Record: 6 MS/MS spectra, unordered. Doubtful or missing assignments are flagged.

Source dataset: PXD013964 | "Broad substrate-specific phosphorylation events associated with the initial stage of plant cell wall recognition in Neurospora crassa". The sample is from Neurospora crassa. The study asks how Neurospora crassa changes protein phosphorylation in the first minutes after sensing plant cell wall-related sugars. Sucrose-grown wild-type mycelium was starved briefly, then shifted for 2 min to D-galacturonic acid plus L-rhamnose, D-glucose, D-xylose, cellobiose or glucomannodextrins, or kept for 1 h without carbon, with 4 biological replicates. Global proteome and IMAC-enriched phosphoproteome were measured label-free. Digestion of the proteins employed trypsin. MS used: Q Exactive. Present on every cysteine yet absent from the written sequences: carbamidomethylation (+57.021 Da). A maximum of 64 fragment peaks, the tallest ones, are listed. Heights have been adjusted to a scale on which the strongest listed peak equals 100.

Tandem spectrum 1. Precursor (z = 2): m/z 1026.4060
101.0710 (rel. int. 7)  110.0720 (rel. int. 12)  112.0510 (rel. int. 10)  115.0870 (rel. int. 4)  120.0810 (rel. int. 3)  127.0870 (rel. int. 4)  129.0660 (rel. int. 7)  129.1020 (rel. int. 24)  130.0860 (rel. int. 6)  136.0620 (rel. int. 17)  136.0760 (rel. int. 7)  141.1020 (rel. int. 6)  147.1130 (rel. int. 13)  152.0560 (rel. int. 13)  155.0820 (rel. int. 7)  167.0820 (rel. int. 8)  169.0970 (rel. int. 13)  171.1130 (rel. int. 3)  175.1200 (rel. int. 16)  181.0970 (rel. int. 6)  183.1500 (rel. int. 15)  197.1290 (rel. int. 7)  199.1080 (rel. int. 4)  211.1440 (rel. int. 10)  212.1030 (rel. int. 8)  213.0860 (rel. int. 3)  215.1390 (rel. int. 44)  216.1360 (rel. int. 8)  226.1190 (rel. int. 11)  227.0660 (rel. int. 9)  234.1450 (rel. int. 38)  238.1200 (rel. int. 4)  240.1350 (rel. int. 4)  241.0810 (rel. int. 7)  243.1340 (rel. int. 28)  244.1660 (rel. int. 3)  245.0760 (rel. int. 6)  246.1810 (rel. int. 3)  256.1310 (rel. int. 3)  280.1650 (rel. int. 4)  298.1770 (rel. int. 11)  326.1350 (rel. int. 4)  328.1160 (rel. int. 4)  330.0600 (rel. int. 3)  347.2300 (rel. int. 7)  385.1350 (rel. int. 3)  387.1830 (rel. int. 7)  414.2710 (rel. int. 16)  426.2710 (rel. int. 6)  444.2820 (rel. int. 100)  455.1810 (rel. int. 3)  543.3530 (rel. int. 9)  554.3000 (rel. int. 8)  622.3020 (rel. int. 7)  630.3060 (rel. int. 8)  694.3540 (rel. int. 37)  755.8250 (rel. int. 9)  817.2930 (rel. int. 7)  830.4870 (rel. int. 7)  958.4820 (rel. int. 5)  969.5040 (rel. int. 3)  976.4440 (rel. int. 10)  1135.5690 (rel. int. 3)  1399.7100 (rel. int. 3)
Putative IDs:
1. EIIT(+79.97)DSDS(+79.97)DEDEVPLSK [45%]
2. EIIT(+79.97)DS(+79.97)DSDEDEVPLSK [30%]
3. EIITDS(+79.97)DS(+79.97)DEDEVPLSK [15%]
Localization is not certain.
Peaks accounted for under the best match:
444.2820	y4+
215.1390	a2+
234.1450	y2+
243.1340	b2+
129.1020	y1-H2O+
147.1130	y1+
298.1770	int PLS
543.3530	y5+
216.1360	y2-H2O+
347.2300	y3+
426.2710	y4-H2O+
130.0860	y1-NH3+
280.1650	int PLS-H2O

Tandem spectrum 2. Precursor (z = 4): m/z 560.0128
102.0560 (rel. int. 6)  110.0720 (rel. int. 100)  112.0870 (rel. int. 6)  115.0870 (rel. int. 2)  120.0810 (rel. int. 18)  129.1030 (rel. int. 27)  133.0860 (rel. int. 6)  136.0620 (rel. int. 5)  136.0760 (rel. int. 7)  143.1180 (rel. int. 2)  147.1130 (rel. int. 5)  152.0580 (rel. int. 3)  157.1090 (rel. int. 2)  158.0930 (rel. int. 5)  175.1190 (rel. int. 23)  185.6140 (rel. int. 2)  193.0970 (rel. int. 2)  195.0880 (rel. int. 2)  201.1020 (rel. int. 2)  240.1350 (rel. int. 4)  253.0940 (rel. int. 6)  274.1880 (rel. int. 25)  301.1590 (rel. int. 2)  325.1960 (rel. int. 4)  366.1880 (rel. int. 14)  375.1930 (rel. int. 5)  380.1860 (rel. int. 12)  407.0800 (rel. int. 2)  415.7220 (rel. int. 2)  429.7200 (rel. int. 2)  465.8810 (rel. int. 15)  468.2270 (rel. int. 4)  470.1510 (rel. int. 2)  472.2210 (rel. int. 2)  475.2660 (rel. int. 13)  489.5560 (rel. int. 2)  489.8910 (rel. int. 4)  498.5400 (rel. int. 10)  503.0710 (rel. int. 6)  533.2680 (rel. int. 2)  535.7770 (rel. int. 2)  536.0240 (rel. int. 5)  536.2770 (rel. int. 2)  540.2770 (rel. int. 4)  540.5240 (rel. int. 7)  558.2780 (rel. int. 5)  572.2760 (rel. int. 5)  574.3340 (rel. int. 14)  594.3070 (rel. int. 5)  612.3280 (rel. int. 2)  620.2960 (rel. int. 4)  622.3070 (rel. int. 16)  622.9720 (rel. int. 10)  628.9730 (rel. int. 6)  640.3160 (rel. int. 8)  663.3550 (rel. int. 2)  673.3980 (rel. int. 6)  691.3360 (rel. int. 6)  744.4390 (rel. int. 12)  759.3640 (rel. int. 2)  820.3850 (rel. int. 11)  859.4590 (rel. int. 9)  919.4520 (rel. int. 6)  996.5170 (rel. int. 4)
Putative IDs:
1. RVS(+79.97)GSGGGHGTAHHDAVVGSGVR [60%]
2. RVSGS(+79.97)GGGHGTAHHDAVVGSGVR [30%]
3. RVSGSGGGHGT(+79.97)AHHDAVVGSGVR [10%]
Localization is not certain.
Peaks accounted for under the best match:
110.0720	imm(H)
274.1880	y2+
175.1190	y1+
120.0810	b2-NH3++
574.3340	y6+
475.2660	y5+
744.4390	y8+
498.5400	b15+++
859.4590	y9+
640.3160	b8-H3PO4+
112.0870	imm(R-NH3)
253.0940	int HD
673.3980	y7+
158.0930	y1-NH3+
572.2760	b13-H3PO4++
594.3070	y12-NH3++
558.2780	y11-H2O++
468.2270	b11-H3PO4++
325.1960	b3-H3PO4+
996.5170	y10+
195.0880	int GH
157.1090	y1-H2O+

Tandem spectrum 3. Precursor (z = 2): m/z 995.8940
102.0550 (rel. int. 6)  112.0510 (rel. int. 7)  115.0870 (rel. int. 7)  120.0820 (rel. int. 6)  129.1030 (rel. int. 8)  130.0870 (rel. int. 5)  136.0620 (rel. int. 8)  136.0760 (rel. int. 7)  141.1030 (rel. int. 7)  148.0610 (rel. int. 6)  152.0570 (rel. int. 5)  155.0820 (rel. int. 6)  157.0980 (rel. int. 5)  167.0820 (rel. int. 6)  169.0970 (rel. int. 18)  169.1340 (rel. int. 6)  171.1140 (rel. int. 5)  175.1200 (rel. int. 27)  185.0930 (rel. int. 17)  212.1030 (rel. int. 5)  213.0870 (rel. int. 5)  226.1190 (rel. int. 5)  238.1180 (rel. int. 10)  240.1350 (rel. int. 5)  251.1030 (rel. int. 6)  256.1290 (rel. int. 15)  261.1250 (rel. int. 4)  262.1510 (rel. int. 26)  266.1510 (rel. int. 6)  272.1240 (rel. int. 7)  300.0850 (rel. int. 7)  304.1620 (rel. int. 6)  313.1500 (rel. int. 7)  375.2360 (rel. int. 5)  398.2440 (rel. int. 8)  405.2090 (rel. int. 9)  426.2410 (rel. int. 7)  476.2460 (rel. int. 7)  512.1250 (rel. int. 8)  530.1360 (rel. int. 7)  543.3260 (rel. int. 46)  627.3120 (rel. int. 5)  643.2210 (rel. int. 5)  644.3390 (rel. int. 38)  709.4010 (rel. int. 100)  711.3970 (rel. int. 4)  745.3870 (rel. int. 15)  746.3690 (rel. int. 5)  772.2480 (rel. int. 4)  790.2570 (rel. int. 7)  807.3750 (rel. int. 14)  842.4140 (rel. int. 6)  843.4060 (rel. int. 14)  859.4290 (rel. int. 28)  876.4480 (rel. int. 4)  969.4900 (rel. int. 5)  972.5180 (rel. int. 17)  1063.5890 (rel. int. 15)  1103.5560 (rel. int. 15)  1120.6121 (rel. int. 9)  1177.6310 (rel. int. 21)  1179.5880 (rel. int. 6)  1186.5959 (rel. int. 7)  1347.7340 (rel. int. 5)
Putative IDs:
1. DDDS(+79.97)DLM(+15.99)MLNTPAATER [99%]
Chemical formula: C75H124N21O36PS2
Error: +1.9 ppm
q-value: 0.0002
Peaks accounted for:
644.3390	y6+
859.4290	y8+
175.1200	y1+
972.5180	y9+
1103.5560	y10+
745.3870	y7+
405.2090	y3+
313.1500	int NTP
790.2570	b7-H3PO4+
476.2460	y4+
1186.5959	y11-CH4SO+
530.1360	b5-H3PO4+
842.4140	y8-NH3+
102.0550	imm(E)
304.1620	y2+
643.2210	b6-H3PO4+
240.1350	int PAA
627.3120	y6-NH3+

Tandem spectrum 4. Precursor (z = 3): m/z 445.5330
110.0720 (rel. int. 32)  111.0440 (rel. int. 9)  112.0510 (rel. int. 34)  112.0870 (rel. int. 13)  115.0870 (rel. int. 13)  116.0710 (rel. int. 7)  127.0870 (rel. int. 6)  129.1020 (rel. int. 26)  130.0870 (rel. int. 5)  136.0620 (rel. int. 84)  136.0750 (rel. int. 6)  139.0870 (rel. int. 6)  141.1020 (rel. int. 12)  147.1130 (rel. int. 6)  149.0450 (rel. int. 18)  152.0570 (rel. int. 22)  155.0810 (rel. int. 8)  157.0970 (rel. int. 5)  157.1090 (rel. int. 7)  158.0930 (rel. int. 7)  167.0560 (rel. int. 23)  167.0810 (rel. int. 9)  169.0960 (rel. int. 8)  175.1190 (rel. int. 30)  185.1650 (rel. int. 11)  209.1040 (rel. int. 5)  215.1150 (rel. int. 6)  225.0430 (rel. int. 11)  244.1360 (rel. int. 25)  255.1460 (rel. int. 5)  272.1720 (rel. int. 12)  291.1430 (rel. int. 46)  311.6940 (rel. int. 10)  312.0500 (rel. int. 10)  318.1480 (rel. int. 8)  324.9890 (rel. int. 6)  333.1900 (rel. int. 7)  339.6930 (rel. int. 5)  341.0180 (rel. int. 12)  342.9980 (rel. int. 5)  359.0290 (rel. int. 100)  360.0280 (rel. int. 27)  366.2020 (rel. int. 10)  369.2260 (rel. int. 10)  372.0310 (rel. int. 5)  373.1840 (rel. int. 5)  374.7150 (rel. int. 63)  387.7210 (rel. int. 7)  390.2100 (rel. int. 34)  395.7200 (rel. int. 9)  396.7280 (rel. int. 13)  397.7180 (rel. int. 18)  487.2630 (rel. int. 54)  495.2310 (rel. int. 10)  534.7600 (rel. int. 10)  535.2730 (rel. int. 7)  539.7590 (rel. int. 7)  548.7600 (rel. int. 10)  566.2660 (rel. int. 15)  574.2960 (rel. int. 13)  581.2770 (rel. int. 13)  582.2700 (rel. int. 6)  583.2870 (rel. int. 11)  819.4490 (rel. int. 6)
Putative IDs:
1. APS(+79.97)RDGPSPGTGR [95%]
Chemical formula: C50H84N19O22P
Error: -0.3 ppm
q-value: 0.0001
Peaks accounted for:
487.2630	y5+
390.2100	y4+
175.1190	y1+
244.1360	y5++
566.2660	b6-H3PO4+
112.0870	imm(R-NH3)
574.2960	y6+
141.1020	a2+
583.2870	y12-H3PO4++
534.7600	y11-H3PO4++
169.0960	b2+
158.0930	y1-NH3+
333.1900	y3+
157.1090	y1-H2O+
215.1150	y2-NH3+
373.1840	y4-NH3+

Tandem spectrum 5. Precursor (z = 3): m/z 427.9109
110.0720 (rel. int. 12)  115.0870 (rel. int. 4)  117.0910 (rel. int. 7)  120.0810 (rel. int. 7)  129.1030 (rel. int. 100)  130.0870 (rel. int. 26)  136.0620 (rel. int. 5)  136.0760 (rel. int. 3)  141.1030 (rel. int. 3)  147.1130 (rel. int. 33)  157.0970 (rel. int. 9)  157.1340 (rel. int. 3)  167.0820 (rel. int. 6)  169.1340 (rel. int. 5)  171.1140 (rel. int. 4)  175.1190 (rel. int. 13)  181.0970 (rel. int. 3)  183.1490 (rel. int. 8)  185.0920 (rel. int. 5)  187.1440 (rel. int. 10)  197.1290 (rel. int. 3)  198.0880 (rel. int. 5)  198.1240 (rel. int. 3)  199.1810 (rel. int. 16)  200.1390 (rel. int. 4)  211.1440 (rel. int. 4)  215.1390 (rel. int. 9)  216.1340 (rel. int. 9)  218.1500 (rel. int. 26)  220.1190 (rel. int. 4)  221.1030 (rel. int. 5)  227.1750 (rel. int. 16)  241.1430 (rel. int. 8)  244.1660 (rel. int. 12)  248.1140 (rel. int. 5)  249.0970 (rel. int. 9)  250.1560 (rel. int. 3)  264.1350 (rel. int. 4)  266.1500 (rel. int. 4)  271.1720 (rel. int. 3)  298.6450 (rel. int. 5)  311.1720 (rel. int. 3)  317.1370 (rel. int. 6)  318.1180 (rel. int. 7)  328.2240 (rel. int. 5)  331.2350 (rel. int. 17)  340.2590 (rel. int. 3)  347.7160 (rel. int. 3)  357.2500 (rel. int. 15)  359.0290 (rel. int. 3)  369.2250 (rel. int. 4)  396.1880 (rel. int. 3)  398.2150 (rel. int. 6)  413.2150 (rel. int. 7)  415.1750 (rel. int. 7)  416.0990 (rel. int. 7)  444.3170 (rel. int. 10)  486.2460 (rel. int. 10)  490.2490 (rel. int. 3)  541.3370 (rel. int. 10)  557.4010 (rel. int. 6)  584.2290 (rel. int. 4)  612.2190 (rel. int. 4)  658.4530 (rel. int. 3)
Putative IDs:
1. SKS(+79.97)QLTLLLAK [75%]
2. SKSQLT(+79.97)LLLAK [10%]
3. S(+79.97)KSQLTLLLAK [10%]
Localization is not certain.
Peaks accounted for under the best match:
129.1030	y1-H2O+
147.1130	y1+
130.0870	y1-NH3+
218.1500	y2+
331.2350	y3+
444.3170	y4+
216.1340	b2+
413.2150	b4-H3PO4+
557.4010	y5+
328.2240	int LTL
200.1390	y2-H2O+
658.4530	y6+
340.2590	int LLL
198.1240	b2-H2O+

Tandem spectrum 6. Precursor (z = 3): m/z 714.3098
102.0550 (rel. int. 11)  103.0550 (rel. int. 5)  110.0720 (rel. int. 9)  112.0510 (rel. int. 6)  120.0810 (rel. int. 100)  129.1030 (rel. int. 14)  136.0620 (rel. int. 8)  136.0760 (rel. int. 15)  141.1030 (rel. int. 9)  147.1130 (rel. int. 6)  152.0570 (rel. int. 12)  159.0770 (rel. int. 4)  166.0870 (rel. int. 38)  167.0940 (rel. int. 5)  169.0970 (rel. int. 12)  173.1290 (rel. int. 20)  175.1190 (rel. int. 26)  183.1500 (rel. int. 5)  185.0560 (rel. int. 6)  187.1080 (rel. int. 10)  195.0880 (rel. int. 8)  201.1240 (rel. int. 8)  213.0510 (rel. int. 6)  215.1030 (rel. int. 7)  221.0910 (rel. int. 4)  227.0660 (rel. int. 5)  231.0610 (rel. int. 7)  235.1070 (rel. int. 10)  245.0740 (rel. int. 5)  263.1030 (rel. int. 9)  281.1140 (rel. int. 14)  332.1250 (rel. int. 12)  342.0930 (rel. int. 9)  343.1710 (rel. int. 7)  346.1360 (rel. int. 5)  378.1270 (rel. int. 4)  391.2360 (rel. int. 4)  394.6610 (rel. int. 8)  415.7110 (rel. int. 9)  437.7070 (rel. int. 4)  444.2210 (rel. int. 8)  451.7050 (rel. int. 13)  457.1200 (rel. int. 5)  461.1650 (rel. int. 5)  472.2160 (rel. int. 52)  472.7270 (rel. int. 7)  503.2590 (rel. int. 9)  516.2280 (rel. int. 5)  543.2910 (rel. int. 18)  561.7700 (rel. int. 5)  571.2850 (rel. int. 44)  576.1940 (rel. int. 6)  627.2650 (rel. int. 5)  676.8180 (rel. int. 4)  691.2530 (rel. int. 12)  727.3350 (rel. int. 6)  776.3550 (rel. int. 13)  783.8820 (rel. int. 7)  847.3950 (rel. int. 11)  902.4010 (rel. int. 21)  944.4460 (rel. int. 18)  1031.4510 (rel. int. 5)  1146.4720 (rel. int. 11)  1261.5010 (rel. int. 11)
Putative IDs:
1. GHEM(+15.99)HT(+79.97)PPLTPAGTDNVDR [90%]
Chemical formula: C85H134N27O34PS
Error: +1.4 ppm
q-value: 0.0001
Peaks accounted for:
571.2850	y11-NH3++
175.1190	y1+
944.4460	y9+
776.3550	y7+
847.3950	y8+
102.0550	imm(E)
503.2590	y4+
110.0720	imm(H)
195.0880	b2+
394.6610	b7-H3PO4++
472.7270	y9++
346.1360	b6-H3PO4++
167.0940	a2+